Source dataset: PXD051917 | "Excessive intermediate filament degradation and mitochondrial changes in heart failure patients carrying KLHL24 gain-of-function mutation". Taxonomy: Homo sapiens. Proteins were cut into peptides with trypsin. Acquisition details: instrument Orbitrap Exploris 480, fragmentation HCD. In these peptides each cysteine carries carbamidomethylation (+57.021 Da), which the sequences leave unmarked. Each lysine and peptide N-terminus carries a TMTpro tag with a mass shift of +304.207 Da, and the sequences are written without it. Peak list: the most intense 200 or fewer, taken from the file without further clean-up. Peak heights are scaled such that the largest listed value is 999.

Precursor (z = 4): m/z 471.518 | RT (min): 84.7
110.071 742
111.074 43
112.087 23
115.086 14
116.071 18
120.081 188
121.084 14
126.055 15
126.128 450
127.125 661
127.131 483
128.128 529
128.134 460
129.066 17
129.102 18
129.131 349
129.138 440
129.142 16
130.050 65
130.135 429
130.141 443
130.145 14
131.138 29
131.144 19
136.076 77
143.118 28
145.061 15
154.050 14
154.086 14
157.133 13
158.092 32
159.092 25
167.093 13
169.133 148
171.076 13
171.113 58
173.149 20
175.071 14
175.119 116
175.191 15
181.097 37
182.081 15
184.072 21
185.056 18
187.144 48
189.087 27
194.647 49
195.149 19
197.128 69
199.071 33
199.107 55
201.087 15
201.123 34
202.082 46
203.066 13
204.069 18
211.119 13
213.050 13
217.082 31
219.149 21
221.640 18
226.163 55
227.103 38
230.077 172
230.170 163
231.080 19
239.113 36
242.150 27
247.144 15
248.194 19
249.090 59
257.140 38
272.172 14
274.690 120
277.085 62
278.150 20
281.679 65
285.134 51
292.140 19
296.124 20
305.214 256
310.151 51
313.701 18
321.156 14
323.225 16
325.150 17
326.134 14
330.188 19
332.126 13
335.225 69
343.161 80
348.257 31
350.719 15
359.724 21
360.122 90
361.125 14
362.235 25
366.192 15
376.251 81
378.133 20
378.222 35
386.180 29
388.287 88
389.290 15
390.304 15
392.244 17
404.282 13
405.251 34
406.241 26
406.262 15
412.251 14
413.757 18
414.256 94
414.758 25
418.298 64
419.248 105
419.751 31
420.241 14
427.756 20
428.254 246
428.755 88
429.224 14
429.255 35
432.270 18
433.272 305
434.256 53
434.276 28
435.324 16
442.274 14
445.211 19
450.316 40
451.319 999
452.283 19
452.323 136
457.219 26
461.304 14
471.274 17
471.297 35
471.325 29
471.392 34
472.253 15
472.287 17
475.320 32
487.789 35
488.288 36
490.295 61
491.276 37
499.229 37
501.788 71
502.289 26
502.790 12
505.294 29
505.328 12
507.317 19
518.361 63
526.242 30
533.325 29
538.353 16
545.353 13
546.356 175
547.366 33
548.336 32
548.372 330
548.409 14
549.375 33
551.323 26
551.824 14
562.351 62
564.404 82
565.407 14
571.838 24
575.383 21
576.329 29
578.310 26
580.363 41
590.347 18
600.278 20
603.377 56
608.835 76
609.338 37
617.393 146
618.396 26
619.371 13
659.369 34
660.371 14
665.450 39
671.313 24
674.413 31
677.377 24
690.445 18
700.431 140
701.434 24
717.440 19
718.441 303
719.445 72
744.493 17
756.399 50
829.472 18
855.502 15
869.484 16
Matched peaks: immonium H at 110.071 | immonium H+i at 111.074 | immonium F at 120.081 | immonium F+i at 121.084 | reporter at 126.128 | reporter at 127.125 | reporter at 127.131 | reporter at 128.128 | reporter at 128.134 | reporter at 129.131 | reporter at 129.138 | reporter at 129.142 | reporter at 130.135 | reporter at 130.141 | reporter at 130.145 | reporter at 131.138 | reporter at 131.144 | internal GI-CO at 143.118 | internal GI at 171.113 | internal DS-CO at 175.071 | internal DS-H2O at 185.056 | internal SE-CO at 189.087 | internal SE-H2O at 199.071 | internal DS at 203.066 | internal TH-CO at 211.119 | internal SE at 217.082 | internal FV-CO at 219.149 | y1(2+) at 226.163 | internal TH at 239.113 | internal GIA at 242.150 | internal FV at 247.144 | internal HF-CO at 257.140 | y2-H2O(2+) at 281.679 | internal HF at 285.134 | internal ATH-H2O at 292.140 | whole tag at 305.214 | internal ATH at 310.151 | a1 at 348.257 | b1 at 376.251 | internal THF at 386.180 | b6-H2O(2+) at 419.248 | b6-H2O(2+)+i at 419.751 | b6(2+) at 428.254 | b6(2+)+i at 428.755 | b6(2+)+2i at 429.255 | b2 at 433.272 | b2+i at 434.276 | y1 at 451.319 | y1+i at 452.323 | internal ATHF at 457.219 | internal HFVD at 499.229 | b7(2+) at 501.788 | b7(2+)+i at 502.289 | b7(2+)+2i at 502.790 | a3 at 518.361 | b3 at 546.356 | b8(2+) at 551.323 | b8(2+)+i at 551.824 | y2-H2O at 562.351 | y2 at 580.363 | b9(2+) at 608.835 | b9(2+)+i at 609.338 | b4 at 617.393 | b4+i at 618.396 | a5 at 690.445 | b5-H2O at 700.431 | b5-H2O+i at 701.434 | b5 at 718.441 | b5+i at 719.445 | b6 at 855.502
Suggested sequence: AGIATHFVDSEK (confidence 99%)
Formula: C72[13C]14H137N17[15N]4O25; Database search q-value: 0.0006; Protein: 3-hydroxyisobutyryl-CoA hydrolase, mitochondrial (HIBCH, Q6NVY1); Protein positions: 210-221; Organism: Homo sapiens; Observed mass: 1882.043 Da